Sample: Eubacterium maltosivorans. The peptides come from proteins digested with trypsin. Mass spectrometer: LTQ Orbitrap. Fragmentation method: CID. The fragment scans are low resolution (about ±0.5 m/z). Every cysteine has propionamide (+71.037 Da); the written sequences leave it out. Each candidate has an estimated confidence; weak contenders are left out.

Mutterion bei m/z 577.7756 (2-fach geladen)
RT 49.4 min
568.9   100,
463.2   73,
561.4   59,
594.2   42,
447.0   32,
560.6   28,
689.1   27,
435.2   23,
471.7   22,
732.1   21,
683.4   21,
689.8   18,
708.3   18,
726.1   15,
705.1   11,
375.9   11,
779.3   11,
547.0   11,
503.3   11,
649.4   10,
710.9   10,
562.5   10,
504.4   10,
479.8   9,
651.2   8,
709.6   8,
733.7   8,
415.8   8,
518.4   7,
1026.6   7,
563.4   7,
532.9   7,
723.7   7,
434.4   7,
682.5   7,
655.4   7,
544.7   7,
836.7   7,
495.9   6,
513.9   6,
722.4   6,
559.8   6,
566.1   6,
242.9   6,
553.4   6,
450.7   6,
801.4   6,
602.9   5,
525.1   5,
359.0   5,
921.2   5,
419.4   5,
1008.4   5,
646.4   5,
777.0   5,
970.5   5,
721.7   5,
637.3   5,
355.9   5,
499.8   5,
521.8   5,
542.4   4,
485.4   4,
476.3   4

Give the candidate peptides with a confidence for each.
[-17.0265]-QTYAFGAGTQK, very strong

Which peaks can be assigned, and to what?
b3+ or y3+ at 375.9, b4+ at 447.0, y9++ at 471.7, y6+ at 561.4, y6+ M+1 at 562.5, p-H2O++ at 568.9, b5+ at 594.2, b6+ at 651.2, b7-NH3+ at 705.1, y7+ at 708.3, b7+ at 722.4, y8+ or b8+ at 779.3, b10+ at 1008.4

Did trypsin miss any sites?
No.